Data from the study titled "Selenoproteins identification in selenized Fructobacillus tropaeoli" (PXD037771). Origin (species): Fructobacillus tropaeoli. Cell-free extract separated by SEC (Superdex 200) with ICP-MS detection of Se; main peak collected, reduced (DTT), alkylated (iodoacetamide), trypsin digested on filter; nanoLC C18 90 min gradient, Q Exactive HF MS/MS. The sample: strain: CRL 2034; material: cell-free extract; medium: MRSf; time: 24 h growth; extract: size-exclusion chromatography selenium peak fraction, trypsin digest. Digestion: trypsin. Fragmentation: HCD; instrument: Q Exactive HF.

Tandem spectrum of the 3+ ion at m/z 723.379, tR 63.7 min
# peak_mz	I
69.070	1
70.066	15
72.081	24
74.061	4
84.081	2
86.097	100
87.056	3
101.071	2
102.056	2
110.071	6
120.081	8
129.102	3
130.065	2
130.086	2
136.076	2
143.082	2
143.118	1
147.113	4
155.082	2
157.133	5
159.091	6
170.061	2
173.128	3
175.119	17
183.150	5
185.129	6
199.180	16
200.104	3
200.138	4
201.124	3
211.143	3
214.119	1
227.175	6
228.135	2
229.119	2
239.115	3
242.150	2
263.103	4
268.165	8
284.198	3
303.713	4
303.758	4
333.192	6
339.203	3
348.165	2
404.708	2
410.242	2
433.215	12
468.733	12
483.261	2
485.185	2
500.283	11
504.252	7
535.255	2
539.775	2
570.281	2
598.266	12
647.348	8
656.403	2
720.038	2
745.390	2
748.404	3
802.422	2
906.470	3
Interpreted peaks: [(175.119, "y1 +R"), (500.283, "y4 +PID"), (647.348, "y5 +F"), (748.404, "y6 +T"), (906.470, "y8 +GT"), (239.115, "b2 +HT"), (485.185, "b4 +N[Deamidated]M"), (598.266, "b5 +L"), (348.165, "b6++ +P"), (404.708, "b7++ +L"), (433.215, "b8++ +G"), (468.733, "b9++ +A"), (504.252, "b10++ +A"), (539.775, "b11++ +A"), (483.261, "y4-NH3"), (143.082, "internal-AA"), (157.133, "internal-AL-CO"), (183.150, "internal-LP-CO"), (185.129, "internal-AL"), (200.104, "internal-GAA"), (201.124, "internal-ID-CO"), (211.143, "internal-LP"), (214.119, "internal-AAA"), (229.119, "internal-ID"), (242.150, "internal-LGA"), (268.165, "internal-PLG"), (339.203, "internal-PLGA"), (410.242, "internal-PLGAA"), (70.066, "Imm-P"), (74.061, "Imm-T"), (86.097, "Imm-L/I"), (110.071, "Imm-H"), (120.081, "Imm-F")]
Likeliest peptide: HTN[Deamidated]MLPLGAAALAGTTFPIDR
Confidence: fairly high, 95%
Close rivals: none found
Modifications: deamidation on N3
Elemental formula: C96H154N26O29S
Backbone bonds with an ion: 14 of 20
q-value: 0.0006
Protein match: Argininosuccinate lyase (argH, A0ABM9N135)
Residues: 190-210
Protein's organism: Fructobacillus tropaeoli
Precursor neutral mass: 2167.115 Da